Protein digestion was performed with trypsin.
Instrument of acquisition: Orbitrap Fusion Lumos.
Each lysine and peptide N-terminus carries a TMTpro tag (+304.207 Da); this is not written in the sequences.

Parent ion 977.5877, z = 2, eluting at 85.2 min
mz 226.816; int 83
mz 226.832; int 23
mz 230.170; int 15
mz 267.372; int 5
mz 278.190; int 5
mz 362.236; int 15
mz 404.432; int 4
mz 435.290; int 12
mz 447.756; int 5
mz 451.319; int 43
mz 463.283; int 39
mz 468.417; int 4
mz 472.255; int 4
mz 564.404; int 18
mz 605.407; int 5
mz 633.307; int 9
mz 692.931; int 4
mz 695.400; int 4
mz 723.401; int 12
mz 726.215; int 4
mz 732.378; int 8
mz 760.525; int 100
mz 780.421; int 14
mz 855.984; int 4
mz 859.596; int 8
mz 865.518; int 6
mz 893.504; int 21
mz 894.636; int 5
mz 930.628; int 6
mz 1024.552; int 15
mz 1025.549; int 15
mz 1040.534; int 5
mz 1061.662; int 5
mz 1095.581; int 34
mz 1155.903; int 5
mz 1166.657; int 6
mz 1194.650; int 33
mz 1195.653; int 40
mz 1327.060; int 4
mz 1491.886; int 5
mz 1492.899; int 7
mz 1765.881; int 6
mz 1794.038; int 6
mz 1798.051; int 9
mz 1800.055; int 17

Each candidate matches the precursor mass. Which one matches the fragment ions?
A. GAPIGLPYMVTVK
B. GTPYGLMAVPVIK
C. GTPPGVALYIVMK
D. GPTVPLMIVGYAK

B, which is GTPYGLMAVPVIK. Per candidate, the matched b and y ions number 2 for A, 15 for B, 4 for C and 2 for D.

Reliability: confident
Fragment ions:
451.319,y1
564.404,y2
760.525,y4
859.596,y5
930.628,y6
1061.662,y7
1491.886,y11
362.236,b1
463.283,b2
723.401,b4
780.421,b5
893.504,b6
1024.552,b7
1095.581,b8
1194.650,b9
435.290,a2
695.400,a4
1166.657,a9
633.307,int(PYGLMA)
1025.549,b7 iso1
1195.653,b9 iso1
1492.899,y11 iso1